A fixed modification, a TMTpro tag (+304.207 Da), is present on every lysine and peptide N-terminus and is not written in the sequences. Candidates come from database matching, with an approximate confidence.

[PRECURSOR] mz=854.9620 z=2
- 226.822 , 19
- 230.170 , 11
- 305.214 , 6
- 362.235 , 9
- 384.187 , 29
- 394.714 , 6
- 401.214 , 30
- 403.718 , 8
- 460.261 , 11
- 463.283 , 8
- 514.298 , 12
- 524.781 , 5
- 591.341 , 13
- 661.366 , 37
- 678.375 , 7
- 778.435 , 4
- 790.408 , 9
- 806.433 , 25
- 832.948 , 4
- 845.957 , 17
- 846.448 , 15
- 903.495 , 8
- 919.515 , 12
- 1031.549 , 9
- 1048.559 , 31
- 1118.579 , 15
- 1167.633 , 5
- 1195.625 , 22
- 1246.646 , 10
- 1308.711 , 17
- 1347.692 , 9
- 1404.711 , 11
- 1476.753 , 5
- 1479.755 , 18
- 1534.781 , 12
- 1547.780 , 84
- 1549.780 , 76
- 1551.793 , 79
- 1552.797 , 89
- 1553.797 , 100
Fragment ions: 401.214 y3; 514.298 y4; 661.366 y5; 790.408 y6; 903.495 y7; 1031.549 y8; 1118.579 y9; 1246.646 y10; 1347.692 y11; 362.235 b1; 463.283 b2; 591.341 b3; 678.375 b4; 806.433 b5; 919.515 b6; 1048.559 b7; 1195.625 b8; 1308.711 b9; 384.187 y3-NH3; 778.435 a5; 1167.633 a8; 845.957 precursor-H2O++; 846.448 precursor-NH3++; 305.214 tag ion
Suggested sequence: GTQSQLEFLPER, very high
Modified residues: only the fixed ones
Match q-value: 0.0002
Protein match: Peptidoglycan glycosyltransferase RodA (rodA, Q6MKD8)
Position in protein: 256-267
Organism: Bdellovibrio bacteriovorus
Neutral mass: 1707.909 Da
Stretches of unproven order: P10-R12

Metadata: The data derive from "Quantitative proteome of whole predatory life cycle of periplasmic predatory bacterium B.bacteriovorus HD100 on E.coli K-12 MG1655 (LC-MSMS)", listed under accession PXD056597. The sample material stems from Bdellovibrio bacteriovorus HD100. Sample conditions: strain: HD100 and K-12 MG1655; material: cell pellet; genotype: wild type; medium: Ca/HEPES buffer. Protease for the digest: trypsin. Note that the instrument was Orbitrap Fusion Lumos.